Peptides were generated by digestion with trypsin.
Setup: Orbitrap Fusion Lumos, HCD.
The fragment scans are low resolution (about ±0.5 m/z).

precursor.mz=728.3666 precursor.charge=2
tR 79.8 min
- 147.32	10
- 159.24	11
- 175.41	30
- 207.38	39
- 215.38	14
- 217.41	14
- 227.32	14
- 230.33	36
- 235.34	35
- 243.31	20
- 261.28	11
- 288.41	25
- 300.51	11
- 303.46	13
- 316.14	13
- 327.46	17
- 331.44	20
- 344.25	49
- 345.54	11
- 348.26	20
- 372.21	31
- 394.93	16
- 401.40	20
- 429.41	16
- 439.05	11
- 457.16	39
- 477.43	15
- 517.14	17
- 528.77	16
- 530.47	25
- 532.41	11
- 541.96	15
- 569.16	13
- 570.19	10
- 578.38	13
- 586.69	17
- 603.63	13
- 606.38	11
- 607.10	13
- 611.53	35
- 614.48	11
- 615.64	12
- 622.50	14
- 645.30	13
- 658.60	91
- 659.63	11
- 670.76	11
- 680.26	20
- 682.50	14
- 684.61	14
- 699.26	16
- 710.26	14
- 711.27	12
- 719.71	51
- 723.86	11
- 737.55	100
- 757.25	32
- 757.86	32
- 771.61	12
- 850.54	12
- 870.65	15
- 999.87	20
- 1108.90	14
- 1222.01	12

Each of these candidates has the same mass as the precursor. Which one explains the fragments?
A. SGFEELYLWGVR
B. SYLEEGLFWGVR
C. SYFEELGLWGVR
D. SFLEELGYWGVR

Selected: D, SFLEELGYWGVR.

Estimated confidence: 99%
Fragment matches: 159.24 -> W immonium; 175.41 -> y1; 207.38 -> a2; 217.41 -> b2-H2O; 235.34 -> b2; 331.44 -> y3; 348.26 -> b3; 477.43 -> b4; 578.38 -> a5; 606.38 -> b5; 611.53 -> y10(2+); 719.71 -> precursor-H2O(2+); 737.55 -> y6; 850.54 -> y7; 1108.90 -> y9; 1222.01 -> y10